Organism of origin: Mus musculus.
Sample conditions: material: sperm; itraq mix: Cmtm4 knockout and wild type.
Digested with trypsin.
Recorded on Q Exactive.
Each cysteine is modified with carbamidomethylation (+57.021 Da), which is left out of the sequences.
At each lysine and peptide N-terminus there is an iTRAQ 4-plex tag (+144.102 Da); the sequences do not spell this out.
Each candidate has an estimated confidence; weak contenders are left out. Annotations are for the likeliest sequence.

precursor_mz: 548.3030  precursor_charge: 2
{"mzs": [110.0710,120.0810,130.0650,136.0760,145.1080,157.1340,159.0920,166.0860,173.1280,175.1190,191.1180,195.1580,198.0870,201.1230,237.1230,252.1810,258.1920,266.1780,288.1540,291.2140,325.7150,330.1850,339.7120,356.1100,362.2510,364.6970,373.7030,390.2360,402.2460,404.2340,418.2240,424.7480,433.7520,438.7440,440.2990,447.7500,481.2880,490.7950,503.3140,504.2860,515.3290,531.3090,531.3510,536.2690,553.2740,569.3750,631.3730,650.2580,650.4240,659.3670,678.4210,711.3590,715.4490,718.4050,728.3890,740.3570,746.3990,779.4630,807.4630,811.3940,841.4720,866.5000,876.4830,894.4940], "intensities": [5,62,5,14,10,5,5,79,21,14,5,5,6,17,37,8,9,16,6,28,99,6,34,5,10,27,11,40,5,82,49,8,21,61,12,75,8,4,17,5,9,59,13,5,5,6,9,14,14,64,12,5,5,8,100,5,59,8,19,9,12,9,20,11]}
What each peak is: 166.0860 -> y1 | 237.1230 -> y2 | 258.1920 -> b1 | 418.2240 -> b2 | 531.3090 -> b3 | 659.3670 -> b4 | 746.3990 -> b5 | 728.3890 -> b5-H2O | 841.4720 -> b6-H2O | 503.3140 -> a3 | 631.3730 -> a4 | 718.4050 -> a5 | 173.1280 -> internal SI-CO | 201.1230 -> internal SI | 120.0810 -> imm. F | 145.1080 -> whole tag
Candidates:
  LCLQSIAF (0.99)
Mods: only the fixed ones | Molecular formula: C47[13C]3H82N11[15N]O13S | Theoretical neutral mass: 1094.5916 Da | Bond coverage: 7 of 7 | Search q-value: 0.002 | Species: Mus musculus | Neutral mass: 1094.591 Da | Cleavage: one end was not made by the enzyme | Residues whose order the peaks leave open: none